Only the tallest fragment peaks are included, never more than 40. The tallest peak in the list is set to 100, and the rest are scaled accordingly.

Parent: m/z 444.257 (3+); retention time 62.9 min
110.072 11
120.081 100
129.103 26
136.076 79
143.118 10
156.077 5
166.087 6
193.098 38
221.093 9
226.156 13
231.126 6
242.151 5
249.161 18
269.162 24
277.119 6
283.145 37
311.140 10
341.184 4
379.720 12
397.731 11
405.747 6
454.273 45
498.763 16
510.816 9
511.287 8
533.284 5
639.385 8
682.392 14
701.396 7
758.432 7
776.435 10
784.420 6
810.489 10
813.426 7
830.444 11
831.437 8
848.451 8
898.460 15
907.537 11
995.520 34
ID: FYLPKDAVKHL [very strong, 99%]
Modifications: none
Intensity explained: 58%
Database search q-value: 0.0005
Order not fixed by the main ion series: F1-Y2, D6-K9, H10-L11
Peaks accounted for: 110.072 [imm(H)], 120.081 [imm(F)], 136.076 [imm(Y)], 226.156 [int PK], 269.162 [y2], 283.145 [a2], 311.140 [b2], 341.184 [int PKD], 405.747 [y7++], 454.273 [y8++], 510.816 [y9++], 511.287 [int PKDAV], 639.385 [int PKDAVK], 682.392 [y6], 810.489 [y7], 907.537 [y8]

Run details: Source species: Homo sapiens. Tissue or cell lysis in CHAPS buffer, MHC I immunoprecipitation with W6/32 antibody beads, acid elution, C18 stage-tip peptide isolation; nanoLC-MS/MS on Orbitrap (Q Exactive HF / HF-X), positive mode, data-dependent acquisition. Experimental condition: extract: MHC class I immunoprecipitated peptides. A protease was not used on the sample before the peptides were measured.